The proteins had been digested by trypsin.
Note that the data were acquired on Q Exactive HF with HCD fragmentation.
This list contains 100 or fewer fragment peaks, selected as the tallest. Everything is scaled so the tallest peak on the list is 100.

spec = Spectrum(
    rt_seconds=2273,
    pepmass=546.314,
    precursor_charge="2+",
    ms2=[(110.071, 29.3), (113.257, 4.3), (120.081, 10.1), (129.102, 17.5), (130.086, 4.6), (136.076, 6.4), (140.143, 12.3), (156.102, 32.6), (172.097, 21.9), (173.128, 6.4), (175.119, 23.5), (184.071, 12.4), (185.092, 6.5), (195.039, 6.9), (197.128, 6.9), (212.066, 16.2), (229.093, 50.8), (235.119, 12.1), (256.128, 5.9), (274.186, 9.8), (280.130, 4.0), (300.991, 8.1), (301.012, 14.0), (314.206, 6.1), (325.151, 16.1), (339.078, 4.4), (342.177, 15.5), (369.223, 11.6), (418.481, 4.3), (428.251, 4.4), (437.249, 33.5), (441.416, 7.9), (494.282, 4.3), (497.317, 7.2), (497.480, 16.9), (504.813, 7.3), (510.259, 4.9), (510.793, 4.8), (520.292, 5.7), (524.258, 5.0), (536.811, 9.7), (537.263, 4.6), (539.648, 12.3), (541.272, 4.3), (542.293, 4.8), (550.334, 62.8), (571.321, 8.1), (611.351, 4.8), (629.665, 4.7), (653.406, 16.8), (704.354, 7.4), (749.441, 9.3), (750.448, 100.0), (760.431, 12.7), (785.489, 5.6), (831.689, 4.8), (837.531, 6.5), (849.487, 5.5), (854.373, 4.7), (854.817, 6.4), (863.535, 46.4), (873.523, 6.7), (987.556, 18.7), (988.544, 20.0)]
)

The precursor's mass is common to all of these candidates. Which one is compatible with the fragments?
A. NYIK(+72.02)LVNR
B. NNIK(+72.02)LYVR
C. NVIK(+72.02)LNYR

B fits best. Count the b and y ions that match: 1 for A, 9 for B and 1 for C.

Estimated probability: 90%
Fragment matches: y5 750.448 | y4 550.334 | b2 229.093 | y6 863.535 | y3 437.249 | y1 175.119 | b2-NH3 212.066 | b3-NH3 325.151 | b3 342.177 | y2 274.186 | imm. Y 136.076 | IK(+72.02) internal 314.206 | b4 542.293 | NIK(+72.02) internal 428.251